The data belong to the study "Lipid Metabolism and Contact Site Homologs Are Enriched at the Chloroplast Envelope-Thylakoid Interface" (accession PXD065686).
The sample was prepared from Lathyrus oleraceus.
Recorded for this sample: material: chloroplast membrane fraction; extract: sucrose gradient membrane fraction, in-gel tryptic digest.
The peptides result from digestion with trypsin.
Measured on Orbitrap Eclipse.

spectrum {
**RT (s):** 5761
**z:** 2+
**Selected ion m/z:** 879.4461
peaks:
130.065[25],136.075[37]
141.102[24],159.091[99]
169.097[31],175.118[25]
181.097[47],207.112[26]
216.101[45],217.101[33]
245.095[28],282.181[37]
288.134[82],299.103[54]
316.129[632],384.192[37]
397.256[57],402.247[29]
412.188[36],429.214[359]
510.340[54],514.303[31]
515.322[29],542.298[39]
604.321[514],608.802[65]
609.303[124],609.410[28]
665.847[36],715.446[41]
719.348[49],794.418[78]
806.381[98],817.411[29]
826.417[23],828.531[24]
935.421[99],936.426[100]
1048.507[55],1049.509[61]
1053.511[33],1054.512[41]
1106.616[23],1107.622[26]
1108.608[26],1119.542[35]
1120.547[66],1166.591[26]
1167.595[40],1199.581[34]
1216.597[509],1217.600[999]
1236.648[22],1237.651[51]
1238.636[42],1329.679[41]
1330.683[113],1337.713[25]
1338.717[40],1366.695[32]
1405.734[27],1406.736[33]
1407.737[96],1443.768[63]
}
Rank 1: WEILPAIESN[Deamidated]GPQFR - 99%
Modified residues: deamidation on N10
Formula: C81H120N20O24
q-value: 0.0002
Residues the ladder does not order: W1-E2, G11-F14
What each peak is: 141.102: internal PA-CO, 159.091: immonium W, 169.097: internal PA, 175.118: y1, 282.181: internal LPA, 288.134: a2, 316.129: b2, 429.214: b3, 514.303: a4, 542.298: b4, 604.321: y5, 608.802: y11²⁺, 719.348: y6, 806.381: y7, 935.421: y8, 936.426: y8+i, 1048.507: y9, 1049.509: y9+i, 1119.542: y10, 1216.597: y11, 1329.679: y12